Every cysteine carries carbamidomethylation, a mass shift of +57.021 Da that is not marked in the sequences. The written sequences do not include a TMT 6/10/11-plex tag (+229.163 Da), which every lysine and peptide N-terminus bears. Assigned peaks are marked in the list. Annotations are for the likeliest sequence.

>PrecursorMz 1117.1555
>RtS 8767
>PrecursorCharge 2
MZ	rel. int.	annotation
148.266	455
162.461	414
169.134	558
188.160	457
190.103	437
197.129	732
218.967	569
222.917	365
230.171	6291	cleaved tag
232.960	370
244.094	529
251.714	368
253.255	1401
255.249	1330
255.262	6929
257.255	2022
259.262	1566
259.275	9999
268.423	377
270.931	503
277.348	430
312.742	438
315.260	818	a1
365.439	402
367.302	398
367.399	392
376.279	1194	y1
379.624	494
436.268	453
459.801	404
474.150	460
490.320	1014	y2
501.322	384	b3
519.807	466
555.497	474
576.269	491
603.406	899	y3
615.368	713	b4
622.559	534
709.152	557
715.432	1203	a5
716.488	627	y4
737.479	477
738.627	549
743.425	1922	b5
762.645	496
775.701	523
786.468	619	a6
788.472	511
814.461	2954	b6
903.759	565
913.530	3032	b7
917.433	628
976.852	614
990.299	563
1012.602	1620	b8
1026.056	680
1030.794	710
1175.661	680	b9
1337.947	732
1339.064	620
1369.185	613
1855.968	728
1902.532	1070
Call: LGTNQAVVYNEVLLNK
Confidence in the match: secure, 99%
Chemical formula: C95[13C]8H171N23[15N]2O29 | Precursor error: +3.6 ppm | Share of listed intensity explained: 34% | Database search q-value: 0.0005 | Neutral mass: 2232.296 Da | Residues whose order the peaks leave open: L1-T3, N10-V12

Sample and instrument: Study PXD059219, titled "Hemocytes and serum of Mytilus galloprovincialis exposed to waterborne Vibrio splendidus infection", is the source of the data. The material is from Mytilus galloprovincialis. For digestion, trypsin was used. The mass spectrometer used for acquisition was LTQ Orbitrap Elite.